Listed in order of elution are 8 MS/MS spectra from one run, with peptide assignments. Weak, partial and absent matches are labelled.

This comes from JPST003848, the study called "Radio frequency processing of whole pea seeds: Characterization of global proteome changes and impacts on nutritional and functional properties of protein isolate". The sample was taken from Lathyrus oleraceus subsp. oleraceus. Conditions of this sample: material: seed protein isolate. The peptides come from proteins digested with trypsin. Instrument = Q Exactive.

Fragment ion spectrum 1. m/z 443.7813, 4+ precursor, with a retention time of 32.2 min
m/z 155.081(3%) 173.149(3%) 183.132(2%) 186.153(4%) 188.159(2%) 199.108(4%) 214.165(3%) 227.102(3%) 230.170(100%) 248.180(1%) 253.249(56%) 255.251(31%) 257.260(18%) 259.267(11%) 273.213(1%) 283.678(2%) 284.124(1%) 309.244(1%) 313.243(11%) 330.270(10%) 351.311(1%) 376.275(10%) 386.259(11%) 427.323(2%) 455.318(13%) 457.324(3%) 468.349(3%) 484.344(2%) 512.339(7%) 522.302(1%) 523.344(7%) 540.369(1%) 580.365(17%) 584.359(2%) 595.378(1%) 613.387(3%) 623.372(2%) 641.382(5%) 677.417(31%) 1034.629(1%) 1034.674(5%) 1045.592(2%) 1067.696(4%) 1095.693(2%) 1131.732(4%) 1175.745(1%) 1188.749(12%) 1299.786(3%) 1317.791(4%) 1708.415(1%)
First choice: K(+229.16)PEGPK(+229.16)PGFK(+229.16)
Conf.: 0.85
Other possibilities: (+229.16)-KPEGPK(+229.16)PGFK(+229.16) - 0.15
Modifications: a TMT 6/10/11-plex tag on K1, a TMT 6/10/11-plex tag on K6 and a TMT 6/10/11-plex tag on K10; Monoisotopic mass: 1771.0965 Da; Matched intensity: 57%; Bond coverage: 8 of 9
Assignments, assuming the first:
ion	m/z
y(1) +K(+229.16)	376.275
y(2) +F	523.344
y(3) +G	580.365
y(4) +P	677.417
y(5) +K(+229.16)	1034.674
y(6) +P	1131.732
y(7) +G	1188.749
y(8) +E	1317.791
b(2) +K(+229.16)P	455.318
b(3) +E	584.359
b(4) +G	641.382
b(6) +PK(+229.16)	1095.693
y(8)-H2O	1299.786
b(3)-H2O++	283.678
b(4)-H2O	623.372
a(1)	330.270
a(2)	427.323
a(4)	613.387
a(6)	1067.696
internal-PEG	284.124
internal-GPK(+229.16)	512.339
tag ion	230.170

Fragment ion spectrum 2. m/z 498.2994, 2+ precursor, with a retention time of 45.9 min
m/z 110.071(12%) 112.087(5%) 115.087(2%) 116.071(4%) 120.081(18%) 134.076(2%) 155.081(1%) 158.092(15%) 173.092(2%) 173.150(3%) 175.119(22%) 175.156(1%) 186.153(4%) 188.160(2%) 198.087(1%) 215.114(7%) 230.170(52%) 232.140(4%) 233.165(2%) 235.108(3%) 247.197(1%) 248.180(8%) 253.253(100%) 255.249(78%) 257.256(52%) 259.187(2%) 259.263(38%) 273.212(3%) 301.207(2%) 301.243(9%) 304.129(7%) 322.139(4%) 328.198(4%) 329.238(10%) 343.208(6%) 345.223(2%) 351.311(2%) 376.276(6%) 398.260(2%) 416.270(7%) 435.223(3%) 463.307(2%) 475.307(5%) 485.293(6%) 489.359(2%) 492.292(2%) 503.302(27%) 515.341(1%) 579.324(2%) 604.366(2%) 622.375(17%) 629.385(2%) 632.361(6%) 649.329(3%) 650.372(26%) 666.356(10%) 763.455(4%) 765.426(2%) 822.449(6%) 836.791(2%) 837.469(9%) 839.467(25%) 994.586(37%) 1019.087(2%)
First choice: (+229.16)-VSSFLGR as its M+1 isotope
Conf.: 0.99
Other possibilities: nothing close
Modifications: a TMT 6/10/11-plex tag on the N-terminus; Monoisotopic mass: 993.5810 Da; Matched intensity: 44%; Bond coverage: 6 of 6; Taxon: Pisum sativum
Assignments:
ion	m/z
y(1) +R	175.119
y(2) +G	232.140
y(3) +L	345.223
y(4) +F	492.292
y(5) +S	579.324
y(6) +S	666.356
b(1) +(+229.16)-V	329.238
b(2) +S	416.270
b(3) +S	503.302
b(4) +F	650.372
b(5) +L	763.455
y(1)-NH3	158.092
y(2)-NH3	215.114
y(3)-NH3	328.198
y(6)-NH3	649.329
b(2)-H2O	398.260
b(3)-H2O	485.293
b(4)-H2O	632.361
a(1)	301.243
a(3)	475.307
a(4)	622.375
p	994.586
internal-SSF-H2O	304.129
internal-SSF	322.139
internal-SSFL	435.223
immonium R-NH3	112.087
immonium F	120.081
tag ion	230.170

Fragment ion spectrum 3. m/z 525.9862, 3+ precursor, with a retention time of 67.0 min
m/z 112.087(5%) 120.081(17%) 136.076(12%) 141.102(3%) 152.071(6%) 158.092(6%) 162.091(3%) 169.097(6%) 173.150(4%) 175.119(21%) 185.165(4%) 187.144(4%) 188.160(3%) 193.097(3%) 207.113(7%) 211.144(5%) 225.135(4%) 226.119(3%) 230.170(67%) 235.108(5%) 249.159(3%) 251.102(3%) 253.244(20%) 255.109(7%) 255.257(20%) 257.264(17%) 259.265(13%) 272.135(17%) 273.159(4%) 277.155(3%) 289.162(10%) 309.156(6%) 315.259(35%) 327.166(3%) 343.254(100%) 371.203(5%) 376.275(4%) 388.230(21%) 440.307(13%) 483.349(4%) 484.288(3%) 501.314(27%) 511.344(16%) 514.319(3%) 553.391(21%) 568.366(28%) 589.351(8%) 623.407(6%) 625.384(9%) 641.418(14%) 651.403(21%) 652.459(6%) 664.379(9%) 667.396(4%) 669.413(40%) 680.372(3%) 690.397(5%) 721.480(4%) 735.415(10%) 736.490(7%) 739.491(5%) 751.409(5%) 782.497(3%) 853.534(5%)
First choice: (+229.16)-IPLVSFTGS(-18.01)SK(+229.16)
Conf.: 0.45
Other possibilities: (+229.16)-IPLVSFTGSS(-18.01)K(+229.16) - 0.45
Assignments, assuming the first:
ion	m/z
y(1) +K(+229.16)	376.275
y(4) +GS(-18.01)S	589.351
y(5) +T	690.397
b(1) +(+229.16)-I	343.254
b(2) +P	440.307
b(3) +L	553.391
b(4) +V	652.459
b(5) +S	739.491
y(3)-H2O	514.319
b(5)-H2O	721.480
a(1)	315.259
immonium F	120.081
tag ion	230.170

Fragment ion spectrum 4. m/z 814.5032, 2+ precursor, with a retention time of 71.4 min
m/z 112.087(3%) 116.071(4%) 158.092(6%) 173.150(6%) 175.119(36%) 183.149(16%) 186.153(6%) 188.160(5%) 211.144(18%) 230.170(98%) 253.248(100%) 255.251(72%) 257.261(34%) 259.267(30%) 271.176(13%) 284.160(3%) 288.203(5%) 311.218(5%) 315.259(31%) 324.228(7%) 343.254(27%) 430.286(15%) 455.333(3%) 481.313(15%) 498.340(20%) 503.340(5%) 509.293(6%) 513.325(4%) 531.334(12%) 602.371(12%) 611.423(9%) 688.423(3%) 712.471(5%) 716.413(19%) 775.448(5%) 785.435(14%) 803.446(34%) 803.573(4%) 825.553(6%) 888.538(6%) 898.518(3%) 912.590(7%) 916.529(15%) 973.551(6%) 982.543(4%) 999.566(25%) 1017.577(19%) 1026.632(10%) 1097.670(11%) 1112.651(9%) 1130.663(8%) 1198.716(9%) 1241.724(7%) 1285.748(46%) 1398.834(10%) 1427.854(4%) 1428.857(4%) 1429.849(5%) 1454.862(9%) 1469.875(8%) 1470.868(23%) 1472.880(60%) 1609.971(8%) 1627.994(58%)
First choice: (+229.16)-ISTANSLTLPILR
Conf.: 0.75
Other possibilities: nothing close
Assignments:
ion	m/z
y(1) +R	175.119
y(2) +L	288.203
y(4) +PI	498.340
y(5) +L	611.423
y(6) +T	712.471
y(7) +L	825.553
y(8) +S	912.590
y(9) +N	1026.632
y(10) +A	1097.670
y(11) +T	1198.716
y(12) +S	1285.748
b(1) +(+229.16)-I	343.254
b(2) +S	430.286
b(3) +T	531.334
b(4) +A	602.371
b(5) +N	716.413
b(6) +S	803.446
b(7) +L	916.529
b(8) +T	1017.577
b(9) +L	1130.663
y(1)-NH3	158.092
y(2)-NH3	271.176
y(4)-NH3	481.313
b(3)-H2O	513.325
b(6)-H2O	785.435
b(7)-H2O	898.518
b(8)-H2O	999.566
b(9)-H2O	1112.651
a(1)	315.259
a(3)	503.340
a(5)	688.423
a(6)	775.448
a(7)	888.538
p	1627.994
internal-LP-CO	183.149
internal-LP	211.144
internal-LPI	324.228
immonium R-NH3	112.087
tag ion	230.170

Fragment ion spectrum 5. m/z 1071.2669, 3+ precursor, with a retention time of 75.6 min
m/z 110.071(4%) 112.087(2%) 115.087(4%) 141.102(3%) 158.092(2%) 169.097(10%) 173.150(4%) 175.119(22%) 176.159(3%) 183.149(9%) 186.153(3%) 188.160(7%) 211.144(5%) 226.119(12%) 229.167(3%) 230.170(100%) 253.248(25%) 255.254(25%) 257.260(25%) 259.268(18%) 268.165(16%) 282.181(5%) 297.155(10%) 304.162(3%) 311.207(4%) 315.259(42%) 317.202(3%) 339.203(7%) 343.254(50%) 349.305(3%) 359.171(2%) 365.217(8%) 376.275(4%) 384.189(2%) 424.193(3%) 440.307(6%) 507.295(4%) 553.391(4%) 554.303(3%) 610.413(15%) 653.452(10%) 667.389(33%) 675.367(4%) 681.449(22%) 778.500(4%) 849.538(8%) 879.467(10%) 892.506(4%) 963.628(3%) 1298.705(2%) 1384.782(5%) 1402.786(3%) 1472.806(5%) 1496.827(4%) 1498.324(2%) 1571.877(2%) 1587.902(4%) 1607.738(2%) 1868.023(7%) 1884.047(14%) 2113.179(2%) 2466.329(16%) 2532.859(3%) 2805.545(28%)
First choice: (+229.16)-LPLGAPALM(+15.99)MSPQAVSPGLVRPDLLHER as its M+1 isotope
Conf.: 0.55
Other possibilities: (+229.16)-LPLGAPALMM(+15.99)SPQAVSPGLVRPDLLHER as its M+1 isotope - 0.35
Taxon: Pisum sativum
Assignments, assuming the first:
ion	m/z
y(1) +R	175.119
y(2) +E	304.162
y(4) +LH	554.303
y(5) +L	667.389
y(7) +PD	879.467
y(14)	1587.902
y(17) +PQA	1884.047
b(1) +(+229.16)-L	343.254
b(2) +P	440.307
b(3) +L	553.391
b(4) +G	610.413
b(5) +A	681.449
b(6) +P	778.500
b(7) +A	849.538
y(1)-NH3	158.092
y(3)-NH3	424.193
y(23)-CH4SO	2466.329
a(1)	315.259
a(5)	653.452
internal-GAP	226.119
internal-PLG	268.165
internal-PAL	282.181
internal-PQA	297.155
internal-PLGA	339.203
internal-SPQA	384.189
internal-PLGAPA	507.295
immonium H	110.071
immonium R-NH3	112.087
tag ion	230.170

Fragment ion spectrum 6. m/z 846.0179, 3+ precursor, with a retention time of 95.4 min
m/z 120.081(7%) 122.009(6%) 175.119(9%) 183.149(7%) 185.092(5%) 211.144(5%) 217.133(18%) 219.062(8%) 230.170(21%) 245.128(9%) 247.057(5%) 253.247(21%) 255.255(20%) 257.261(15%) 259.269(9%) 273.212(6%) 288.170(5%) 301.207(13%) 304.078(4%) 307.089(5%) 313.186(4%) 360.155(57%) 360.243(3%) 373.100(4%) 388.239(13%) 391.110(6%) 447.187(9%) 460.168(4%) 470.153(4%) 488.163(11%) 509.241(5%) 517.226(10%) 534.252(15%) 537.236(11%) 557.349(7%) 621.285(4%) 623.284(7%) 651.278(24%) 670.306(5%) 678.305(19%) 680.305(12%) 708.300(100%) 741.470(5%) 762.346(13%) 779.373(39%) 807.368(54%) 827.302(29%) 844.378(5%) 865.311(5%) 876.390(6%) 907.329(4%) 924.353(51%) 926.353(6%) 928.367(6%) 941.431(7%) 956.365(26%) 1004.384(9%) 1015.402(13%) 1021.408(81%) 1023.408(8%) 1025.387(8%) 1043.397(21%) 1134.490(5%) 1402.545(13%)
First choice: [+229.1629]-ASC[+45.9877]NGVC[+45.9877]SPFDIPPC[+45.9877]GSPLC[+45.9877]R
Conf.: 0.90
Other possibilities: nothing close
Taxon: Pisum sativum
Assignments:
ion	m/z
y(1) +R	175.119
y(4) +PLC[+45.9877]	534.252
y(5) +S	621.285
y(6) +G	678.305
y(7) +C[+45.9877]	827.302
y(8) +P	924.353
y(9) +P	1021.408
y(10) +I	1134.490
b(1) +[+229.1629]-A	301.207
b(2) +S	388.239
b(3) +C[+45.9877]	537.236
b(4) +N	651.278
b(5) +G	708.300
b(6) +V	807.368
b(7) +C[+45.9877]	956.365
b(8) +S	1043.397
b(11) +PFD	1402.545
y(2)-NH3	307.089
y(4)-NH3	517.226
y(8)-NH3	907.329
y(9)-NH3	1004.384
b(8)-H2O	1025.387
a(1)	273.212
a(2)	360.243
a(3)	509.241
a(4)	623.284
a(5)	680.305
a(6)	779.373
a(7)	928.367
a(8)	1015.402
internal-IP-CO	183.149
internal-SP	185.092
internal-IP	211.144
internal-PF-CO	217.133
internal-PC[+45.9877]-CO	219.062
internal-PF	245.128
internal-PC[+45.9877]	247.057
internal-PC[+45.9877]G	304.078
internal-PFD	360.155
internal-PC[+45.9877]GS	391.110
internal-SPFD	447.187
internal-PPC[+45.9877]GS	488.163
immonium F	120.081
tag ion	230.170

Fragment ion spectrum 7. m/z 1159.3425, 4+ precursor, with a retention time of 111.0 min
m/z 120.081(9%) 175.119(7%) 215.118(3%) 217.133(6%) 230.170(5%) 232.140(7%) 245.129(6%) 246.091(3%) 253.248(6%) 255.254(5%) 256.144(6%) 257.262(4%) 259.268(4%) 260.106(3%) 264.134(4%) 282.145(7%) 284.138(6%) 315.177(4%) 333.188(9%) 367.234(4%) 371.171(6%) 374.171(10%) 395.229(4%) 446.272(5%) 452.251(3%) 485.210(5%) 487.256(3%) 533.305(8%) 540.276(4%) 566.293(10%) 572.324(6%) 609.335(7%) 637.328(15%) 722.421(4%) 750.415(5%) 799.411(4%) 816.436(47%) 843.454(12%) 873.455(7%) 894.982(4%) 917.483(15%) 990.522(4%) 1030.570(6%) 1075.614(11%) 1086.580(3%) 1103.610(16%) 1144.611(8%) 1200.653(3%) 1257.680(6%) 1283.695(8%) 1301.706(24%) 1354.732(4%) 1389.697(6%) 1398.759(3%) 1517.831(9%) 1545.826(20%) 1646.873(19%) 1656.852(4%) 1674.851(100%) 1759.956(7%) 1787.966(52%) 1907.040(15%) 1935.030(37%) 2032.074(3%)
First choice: (+229.16)-NLDRDFLPTPFELFPPSLGNALMQATENMNLTPWSLTGR as its M+1 isotope
Conf.: 0.85
Other possibilities: (+229.16)-NLDRDFLPTPFELFPPSLGN(+0.98)ALMQATENMNLTPWSLTGR - 0.10
Modifications: a TMT 6/10/11-plex tag on the N-terminus; Monoisotopic mass: 4632.3348 Da; Matched intensity: 67%; Bond coverage: 21 of 38; Taxon: Pisum sativum
Assignments, assuming the first:
ion	m/z
y(1) +R	175.119
y(2) +G	232.140
y(3) +T	333.188
y(4) +L	446.272
y(5) +S	533.305
y(7) +PW	816.436
y(8) +T	917.483
y(9) +L	1030.570
y(10) +N	1144.611
y(12) +NM	1389.697
b(3) +(+229.16)-NLD	572.324
b(5) +RD	843.454
b(6) +F	990.522
b(7) +L	1103.610
b(8) +P	1200.653
b(9) +T	1301.706
b(10) +P	1398.759
b(11) +F	1545.826
b(13) +EL	1787.966
b(14) +F	1935.030
b(15) +P	2032.074
y(3)-H2O	315.177
y(7)-NH3	799.411
b(6)-NH3++	487.256
b(7)-NH3	1086.580
b(9)-H2O	1283.695
b(12)-H2O	1656.852
a(7)	1075.614
a(11)	1517.831
a(13)	1759.956
internal-PF-CO	217.133
internal-PF	245.129
internal-NM	246.091
internal-PW-CO	256.144
internal-MQ	260.106
internal-PPS-H2O	264.134
internal-PPS	282.145
internal-PW	284.138
internal-PWS	371.171
internal-PFE	374.171
internal-PPSL	395.229
internal-PPSLG	452.251
internal-PSLGNA	540.276
internal-PPSLGN	566.293
immonium F	120.081
tag ion	230.170

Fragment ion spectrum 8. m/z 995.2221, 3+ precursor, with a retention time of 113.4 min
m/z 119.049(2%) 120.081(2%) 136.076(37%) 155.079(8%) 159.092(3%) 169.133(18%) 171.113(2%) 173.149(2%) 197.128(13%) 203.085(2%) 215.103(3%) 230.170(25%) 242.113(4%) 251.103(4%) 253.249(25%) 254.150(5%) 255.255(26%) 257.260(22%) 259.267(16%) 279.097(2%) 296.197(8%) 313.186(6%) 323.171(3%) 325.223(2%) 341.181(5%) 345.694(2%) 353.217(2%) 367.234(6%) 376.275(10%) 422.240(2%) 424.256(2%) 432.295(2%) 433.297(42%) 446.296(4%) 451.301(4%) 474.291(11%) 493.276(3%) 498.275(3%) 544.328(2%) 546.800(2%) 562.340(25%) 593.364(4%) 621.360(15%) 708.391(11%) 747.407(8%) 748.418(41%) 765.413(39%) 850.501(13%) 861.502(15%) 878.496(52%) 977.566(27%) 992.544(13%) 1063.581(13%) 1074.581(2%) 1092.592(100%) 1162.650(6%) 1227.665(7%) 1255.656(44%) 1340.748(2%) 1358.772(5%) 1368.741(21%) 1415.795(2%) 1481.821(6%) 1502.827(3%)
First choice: (+229.16)-PFFSGLVDYIISGPVVAMIWEGK(+229.16)
Conf.: 0.99
Other possibilities: nothing close
Modifications: a TMT 6/10/11-plex tag on the N-terminus and a TMT 6/10/11-plex tag on K23; Monoisotopic mass: 2982.6335 Da; Matched intensity: 84%; Bond coverage: 20 of 22
Assignments:
ion	m/z
y(1) +K(+229.16)	376.275
y(2) +G	433.297
y(3) +E	562.340
y(4) +W	748.418
y(5) +I	861.502
y(6) +M	992.544
y(7) +A	1063.581
y(8) +V	1162.650
y(10) +PV	1358.772
y(11) +G	1415.795
y(12) +S	1502.827
b(2) +(+229.16)-PF	474.291
b(3) +F	621.360
b(4) +S	708.391
b(5) +G	765.413
b(6) +L	878.496
b(7) +V	977.566
b(8) +D	1092.592
b(9) +Y	1255.656
b(10) +I	1368.741
b(11) +I	1481.821
y(3)-H2O	544.328
y(10)-H2O	1340.748
b(5)-H2O	747.407
b(8)-H2O	1074.581
a(2)	446.296
a(3)	593.364
a(6)	850.501
a(9)	1227.665
internal-PV-CO	169.133
internal-GL	171.113
internal-PV	197.128
internal-AM	203.085
internal-VD	215.103
internal-SGP	242.113
internal-DY-CO	251.103
internal-GPV	254.150
internal-DY	279.097
internal-PVV	296.197
internal-SGPV	341.181
internal-GPVV	353.217
internal-PVVA	367.234
internal-PVVAM	498.275
immonium F	120.081
immonium Y	136.076
immonium W	159.092
tag ion	230.170